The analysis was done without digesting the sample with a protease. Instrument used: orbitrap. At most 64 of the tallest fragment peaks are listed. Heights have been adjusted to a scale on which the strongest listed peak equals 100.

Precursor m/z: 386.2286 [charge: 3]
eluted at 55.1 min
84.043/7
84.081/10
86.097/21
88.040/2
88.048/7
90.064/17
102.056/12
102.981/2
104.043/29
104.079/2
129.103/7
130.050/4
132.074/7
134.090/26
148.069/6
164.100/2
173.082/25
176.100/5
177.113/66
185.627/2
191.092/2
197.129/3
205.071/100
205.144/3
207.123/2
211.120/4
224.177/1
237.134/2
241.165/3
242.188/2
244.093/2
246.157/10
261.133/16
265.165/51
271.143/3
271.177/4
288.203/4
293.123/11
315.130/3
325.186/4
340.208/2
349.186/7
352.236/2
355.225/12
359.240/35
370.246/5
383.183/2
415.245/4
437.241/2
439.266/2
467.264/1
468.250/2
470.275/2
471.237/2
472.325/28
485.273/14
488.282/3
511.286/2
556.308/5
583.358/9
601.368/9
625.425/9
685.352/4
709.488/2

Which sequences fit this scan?
1. KLQDAEIARL: firm

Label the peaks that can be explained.
288.203,y2
359.240,y3
472.325,y4
601.368,y5
242.188,b2
370.246,b3
185.627,b3²⁺
485.273,b4
556.308,b5
685.352,b6
271.177,y2-NH3
583.358,y5-H2O
224.177,b2-H2O
352.236,b3-H2O
177.113,b3-NH3²⁺
467.264,b4-H2O
468.250,b4-NH3
315.130,int. QDA
470.275,int. EIAR
84.081,K-NH3 immonium
86.097,L/I immonium
88.040,D immonium
102.056,E immonium

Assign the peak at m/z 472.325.
m/z 472.325 is assigned as y4, that is, the last 4 residues (IARL), charge 1+.

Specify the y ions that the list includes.
y2, y3, y4 and y5.

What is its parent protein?
Protein S100-A6 (S100A6, P06703), residues 47 to 56.

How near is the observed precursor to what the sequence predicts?
Calculated m/z: 386.2277; error: +2.4 ppm.